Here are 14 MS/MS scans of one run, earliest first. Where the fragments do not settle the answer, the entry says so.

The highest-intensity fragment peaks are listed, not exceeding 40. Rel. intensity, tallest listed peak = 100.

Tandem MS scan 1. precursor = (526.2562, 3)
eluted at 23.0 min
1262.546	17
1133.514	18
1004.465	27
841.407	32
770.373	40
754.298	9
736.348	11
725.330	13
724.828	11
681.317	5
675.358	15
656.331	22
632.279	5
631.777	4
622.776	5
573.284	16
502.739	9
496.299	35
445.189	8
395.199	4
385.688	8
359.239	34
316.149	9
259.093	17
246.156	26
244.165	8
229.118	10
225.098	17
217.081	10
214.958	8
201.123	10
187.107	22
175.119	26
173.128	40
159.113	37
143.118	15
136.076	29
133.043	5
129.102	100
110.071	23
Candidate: KSVTEM[+15.9949]QTN[+0.9840]PPAEK
Match probability: 25%
Marked peaks:
- y1-H2O, 129.102
- y11-H2O++, 622.776
- y11++, 631.777
- y11++ M+1, 632.279
- y6, 656.331
- y12++, 681.317
- y13++, 724.828
- y13++ M+1, 725.330
- b10, 1133.514
- y11, 1262.546

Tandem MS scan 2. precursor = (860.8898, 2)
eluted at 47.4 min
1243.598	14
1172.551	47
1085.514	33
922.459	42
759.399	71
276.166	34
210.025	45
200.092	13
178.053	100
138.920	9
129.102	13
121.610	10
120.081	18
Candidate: SSTDSASYYPLTGDTR
Match probability: 90%
PTMs: none | Explained intensity: 54% | Organism: Homo sapiens
Marked peaks:
- y2, 276.166
- y7, 759.399
- y8, 922.459
- y9, 1085.514
- y10, 1172.551
- y11, 1243.598

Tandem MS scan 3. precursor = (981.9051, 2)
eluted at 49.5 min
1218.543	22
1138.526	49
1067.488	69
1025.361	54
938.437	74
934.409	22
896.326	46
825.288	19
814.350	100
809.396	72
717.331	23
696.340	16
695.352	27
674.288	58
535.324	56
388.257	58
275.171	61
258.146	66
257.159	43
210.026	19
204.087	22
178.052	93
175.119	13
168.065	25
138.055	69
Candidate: DELC[+57.0215]RC[+47.9847]AEENC[+57.0215]FIQK
Match probability: 85%
PTMs: carbamidomethylation on C4, trioxidation on C6 and carbamidomethylation on C11 | Explained intensity: 64% | Organism: Homo sapiens
Marked peaks:
- y2-H2O, 257.159
- y2-NH3, 258.146
- y2, 275.171
- y3, 388.257
- y4, 535.324
- b5, 674.288
- y5, 695.352
- y6, 809.396
- b6, 825.288
- b7, 896.326
- y7, 938.437
- b8, 1025.361
- y8, 1067.488
- y9, 1138.526

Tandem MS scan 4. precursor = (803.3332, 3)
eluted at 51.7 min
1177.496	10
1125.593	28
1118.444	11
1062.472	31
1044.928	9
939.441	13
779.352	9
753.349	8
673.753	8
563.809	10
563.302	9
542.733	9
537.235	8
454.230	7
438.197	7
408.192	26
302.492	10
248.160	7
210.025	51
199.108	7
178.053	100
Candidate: ATFGC[+57.0215]HDGYSLDGPEEIEC[+57.0215]TK, carrying a sodium ion in place of a proton (+21.982 Da) at an undetermined site
Match probability: 40%
Marked peaks:
- y2, 248.160
- y3, 408.192
- y4, 537.235
- b12++, 673.753
- y6, 779.352
- y18++, 1044.928
- y9, 1062.472
- y19++, 1118.444
- y10, 1177.496

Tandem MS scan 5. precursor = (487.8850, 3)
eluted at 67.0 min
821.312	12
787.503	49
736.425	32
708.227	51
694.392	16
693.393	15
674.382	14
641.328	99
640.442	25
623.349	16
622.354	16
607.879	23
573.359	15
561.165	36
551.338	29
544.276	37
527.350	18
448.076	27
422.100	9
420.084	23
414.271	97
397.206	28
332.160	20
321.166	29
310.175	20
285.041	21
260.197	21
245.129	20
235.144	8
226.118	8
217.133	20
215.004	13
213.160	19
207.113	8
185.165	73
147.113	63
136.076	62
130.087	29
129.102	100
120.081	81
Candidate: EQHLFLPFSYK + an iron(III) ion in place of three protons (+52.911 Da) (site open)
Match probability: 90%
Organism: Homo sapiens
Marked peaks:
- immonium F, 120.081
- y1-H2O, 129.102
- y1-NH3, 130.087
- immonium Y, 136.076
- y1, 147.113
- int PF-CO, 217.133
- int PF, 245.129
- y2, 310.175
- y5++, 321.166
- int PFS, 332.160
- y3, 397.206
- a3, 420.084
- b3, 448.076
- y4, 544.276
- b4, 561.165
- y5, 641.328
- b5, 708.227
- b6, 821.312

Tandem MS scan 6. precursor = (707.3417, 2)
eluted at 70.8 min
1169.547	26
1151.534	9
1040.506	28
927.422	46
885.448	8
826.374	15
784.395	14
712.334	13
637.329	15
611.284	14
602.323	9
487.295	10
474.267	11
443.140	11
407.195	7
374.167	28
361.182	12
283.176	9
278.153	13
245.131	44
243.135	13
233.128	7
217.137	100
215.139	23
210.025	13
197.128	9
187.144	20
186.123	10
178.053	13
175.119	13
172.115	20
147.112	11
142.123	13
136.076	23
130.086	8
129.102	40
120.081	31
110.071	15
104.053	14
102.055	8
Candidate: MLQ[+0.9840]ITNTGFEMK
Match probability: 99%
PTMs: deamidation on Q3 | Explained intensity: 70% | Organism: Homo sapiens
Marked peaks:
- immonium E, 102.055
- immonium M, 104.053
- immonium F, 120.081
- y1-H2O, 129.102
- y1-NH3, 130.086
- y1, 147.112
- int IT-CO, 187.144
- int IT-H2O, 197.128
- int IT, 215.139
- a2, 217.137
- int LQ[+0.9840], 243.135
- b2, 245.131
- y2, 278.153
- int TNTG, 374.167
- y3, 407.195
- y5, 611.284
- y6, 712.334
- y7, 826.374
- y8, 927.422
- y9, 1040.506
- y10-H2O, 1151.534
- y10, 1169.547

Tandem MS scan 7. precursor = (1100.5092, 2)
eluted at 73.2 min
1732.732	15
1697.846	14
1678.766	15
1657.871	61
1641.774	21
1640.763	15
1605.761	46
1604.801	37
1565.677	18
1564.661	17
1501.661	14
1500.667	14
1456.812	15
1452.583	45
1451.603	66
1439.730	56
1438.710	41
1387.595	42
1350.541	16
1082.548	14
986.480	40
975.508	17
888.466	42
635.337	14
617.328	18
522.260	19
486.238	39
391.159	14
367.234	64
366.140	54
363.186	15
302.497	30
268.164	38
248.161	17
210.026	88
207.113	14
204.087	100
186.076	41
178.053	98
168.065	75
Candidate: LSSSFIITQNM[+15.9949]FC[+57.0215]AGYDTK picked at isotope +1
Match probability: 90%
PTMs: oxidation on M11 and carbamidomethylation on C13 | Explained intensity: 19% | Organism: Homo sapiens
Marked peaks:
- y2, 248.161
- y3, 363.186
- b5, 522.260
- b6-H2O, 617.328
- b6, 635.337
- y11, 1350.541
- y12-CH4SO, 1387.595
- y12, 1451.603
- y13-CH4SO, 1500.667
- y13-CH4SO M+1, 1501.661
- y13, 1564.661
- y13 M+1, 1565.677

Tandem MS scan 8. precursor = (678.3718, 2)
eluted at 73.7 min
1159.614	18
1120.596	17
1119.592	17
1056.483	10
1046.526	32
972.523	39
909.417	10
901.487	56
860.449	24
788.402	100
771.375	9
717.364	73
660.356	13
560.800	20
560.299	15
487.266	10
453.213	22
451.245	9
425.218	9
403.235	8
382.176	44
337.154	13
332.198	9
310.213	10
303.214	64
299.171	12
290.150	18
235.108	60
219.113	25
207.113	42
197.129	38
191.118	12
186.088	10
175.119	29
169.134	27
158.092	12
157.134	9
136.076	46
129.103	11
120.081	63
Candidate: PVIWAEVGDTIR
Match probability: 85%
PTMs: none | Explained intensity: 18% | Organism: Homo sapiens
Marked peaks:
- y1-NH3, 158.092
- a2, 169.134
- y1, 175.119
- b2, 197.129
- b3, 310.213
- y8, 860.449
- y9, 1046.526
- y10, 1159.614

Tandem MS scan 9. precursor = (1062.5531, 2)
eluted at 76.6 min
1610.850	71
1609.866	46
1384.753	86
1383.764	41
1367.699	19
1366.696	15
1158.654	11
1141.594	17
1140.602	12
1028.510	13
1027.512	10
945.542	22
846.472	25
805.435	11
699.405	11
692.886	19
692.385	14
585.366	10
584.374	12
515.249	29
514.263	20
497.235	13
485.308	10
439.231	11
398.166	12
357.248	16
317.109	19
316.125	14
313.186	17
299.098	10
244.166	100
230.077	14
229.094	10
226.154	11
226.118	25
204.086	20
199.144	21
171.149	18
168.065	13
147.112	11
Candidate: VVNN[+0.9840]SPQ[+0.9840]PQNVVFDVQIPK
Match probability: 60%
Next best: VVNNSPQ[+0.9840]PQNVVFDVQIPK picked at isotope +1 15%; VVNN[+0.9840]SPQPQ[+0.9840]NVVFDVQIPK 10%; VVN[+0.9840]NSPQ[+0.9840]PQNVVFDVQIPK 5%
Organism: Homo sapiens
Marked peaks, taking the likeliest candidate:
- y1, 147.112
- a2, 171.149
- b2, 199.144
- int PQ, 226.118
- y2-H2O, 226.154
- int NN[+0.9840], 230.077
- y2, 244.166
- int NN[+0.9840]S-H2O, 299.098
- b3, 313.186
- int NN[+0.9840]S, 317.109
- y3, 357.248
- int PQNV, 439.231
- y4, 485.308
- b5-H2O, 497.235
- b5, 515.249
- y5, 584.374
- y12++, 692.385
- y12++ M+1, 692.886
- y6, 699.405
- y14++, 805.435
- y7, 846.472
- y8, 945.542
- y10, 1158.654
- y12, 1383.764
- y14, 1609.866

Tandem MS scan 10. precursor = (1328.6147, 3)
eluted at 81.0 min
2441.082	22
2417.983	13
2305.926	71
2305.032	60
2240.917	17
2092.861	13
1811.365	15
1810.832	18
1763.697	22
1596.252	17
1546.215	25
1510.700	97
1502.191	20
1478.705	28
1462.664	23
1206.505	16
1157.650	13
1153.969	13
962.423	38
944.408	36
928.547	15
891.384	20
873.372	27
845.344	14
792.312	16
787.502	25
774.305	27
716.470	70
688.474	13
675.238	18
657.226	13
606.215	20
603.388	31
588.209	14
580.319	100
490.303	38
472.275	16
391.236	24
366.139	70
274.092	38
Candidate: C[+57.0215]SGTEASVVAPPPVVLLPDVETPSEEDC[+57.0215]M[+15.9949]FGN[+0.9840]GKGYR picked at isotope +2
Match probability: 90%
PTMs: carbamidomethylation on C1, carbamidomethylation on C28, oxidation on M29 and deamidation on N32 | Explained intensity: 52% | Organism: Homo sapiens
Marked peaks:
- int PPPVV, 490.303
- y5, 580.319
- b6-H2O, 588.209
- int PPPVVL, 603.388
- b6, 606.215
- b7-H2O, 675.238
- b8-H2O, 774.305
- b8, 792.312
- b9-H2O, 873.372
- b9, 891.384
- b10-H2O, 944.408
- b10, 962.423
- y10, 1206.505
- y27-CH4SO++, 1478.705
- y27-NH3++, 1502.191
- y27++, 1510.700
- y28++, 1546.215
- y15, 1763.697
- y18, 2092.861
- y21, 2417.983

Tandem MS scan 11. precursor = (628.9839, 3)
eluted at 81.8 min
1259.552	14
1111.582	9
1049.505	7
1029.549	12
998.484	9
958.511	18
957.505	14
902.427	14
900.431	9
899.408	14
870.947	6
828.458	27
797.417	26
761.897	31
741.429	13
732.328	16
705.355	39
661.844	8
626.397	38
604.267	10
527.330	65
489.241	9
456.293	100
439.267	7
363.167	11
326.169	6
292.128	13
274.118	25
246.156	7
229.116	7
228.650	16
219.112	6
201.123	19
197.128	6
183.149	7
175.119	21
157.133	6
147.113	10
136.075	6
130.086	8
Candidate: not identified

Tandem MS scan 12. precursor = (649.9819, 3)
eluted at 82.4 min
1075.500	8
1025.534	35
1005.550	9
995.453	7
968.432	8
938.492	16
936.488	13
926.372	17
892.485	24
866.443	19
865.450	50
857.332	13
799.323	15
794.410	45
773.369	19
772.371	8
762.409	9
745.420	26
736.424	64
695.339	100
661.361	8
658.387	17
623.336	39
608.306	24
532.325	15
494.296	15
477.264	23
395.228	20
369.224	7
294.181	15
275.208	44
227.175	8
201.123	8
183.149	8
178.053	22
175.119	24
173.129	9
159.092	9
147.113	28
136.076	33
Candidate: DSITTWEILAVSMSDKK with an aluminium ion in place of three protons (+23.958 Da) (unlocalised)
Match probability: 90%
Organism: Homo sapiens
Marked peaks:
- y1, 147.113
- immonium W, 159.092
- y2, 275.208
- y4, 477.264
- y5, 608.306
- y6, 695.339
- y7, 794.410
- b7, 857.332
- y8, 865.450

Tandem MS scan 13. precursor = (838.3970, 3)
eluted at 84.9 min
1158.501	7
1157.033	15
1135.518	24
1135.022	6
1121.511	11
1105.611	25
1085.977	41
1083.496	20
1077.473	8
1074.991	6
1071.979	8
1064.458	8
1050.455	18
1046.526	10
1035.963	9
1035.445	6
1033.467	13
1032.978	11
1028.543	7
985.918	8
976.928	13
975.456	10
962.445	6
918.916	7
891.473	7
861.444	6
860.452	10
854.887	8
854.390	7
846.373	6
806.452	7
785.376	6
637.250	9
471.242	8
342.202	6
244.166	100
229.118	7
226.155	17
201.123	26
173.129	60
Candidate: SLFTDLEAENDVLHC[+57.0215]VAFAVPK plus a potassium ion in place of a proton (+37.956 Da), site not determined
Match probability: 90%
Organism: Homo sapiens
Marked peaks:
- a2, 173.129
- b2, 201.123
- y2-H2O, 226.155
- int DL, 229.118
- y2, 244.166
- y15++, 854.390
- y15++ M+1, 854.887
- y8, 891.473
- y16++, 918.916
- y17++, 975.456
- b17++, 976.928
- y9, 1028.543
- y18++, 1032.978
- b18++, 1050.455
- y19-NH3++, 1074.991
- b19-NH3++, 1077.473
- y19++, 1083.496
- b19++, 1085.977
- b20++, 1135.518
- y20++, 1157.033

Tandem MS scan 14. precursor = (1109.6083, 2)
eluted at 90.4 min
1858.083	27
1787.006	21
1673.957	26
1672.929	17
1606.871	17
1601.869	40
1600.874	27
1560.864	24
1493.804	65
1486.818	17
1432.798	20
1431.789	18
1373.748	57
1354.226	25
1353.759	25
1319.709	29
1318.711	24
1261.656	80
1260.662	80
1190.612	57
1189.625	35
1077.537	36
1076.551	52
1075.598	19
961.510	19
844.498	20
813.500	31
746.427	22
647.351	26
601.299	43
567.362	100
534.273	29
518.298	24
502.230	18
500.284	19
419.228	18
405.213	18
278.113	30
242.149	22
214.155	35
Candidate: VFSLAVNLIAIDSQVLC[+57.0215]GAVK picked at isotope +1
Match probability: 50%
Next best: VFSLAVN[+0.9840]LIAIDSQVLC[+57.0215]GAVK 35%
The 1 Da shift has two readings: isotope or deamidation.
Organism: Homo sapiens
Marked peaks, taking the likeliest candidate:
- int FSLA, 419.228
- b5-H2O, 500.284
- b5, 518.298
- y5, 534.273
- y6, 647.351
- y7, 746.427
- b8, 844.498
- y9, 961.510
- y10, 1076.551
- y11, 1189.625
- y12, 1260.662
- y12 M+1, 1261.656
- y13, 1373.748
- y14, 1486.818
- y15, 1600.874
- y15 M+1, 1601.869

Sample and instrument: The sample under study is from Homo sapiens. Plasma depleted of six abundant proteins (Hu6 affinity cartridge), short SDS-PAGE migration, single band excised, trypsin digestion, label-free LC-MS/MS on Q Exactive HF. Recorded for this sample: material: depleted plasma; treatment: adalimumab; clinical group: axial spondyloarthritis, responder. The protease used was trypsin. Instrument = Q Exactive HF.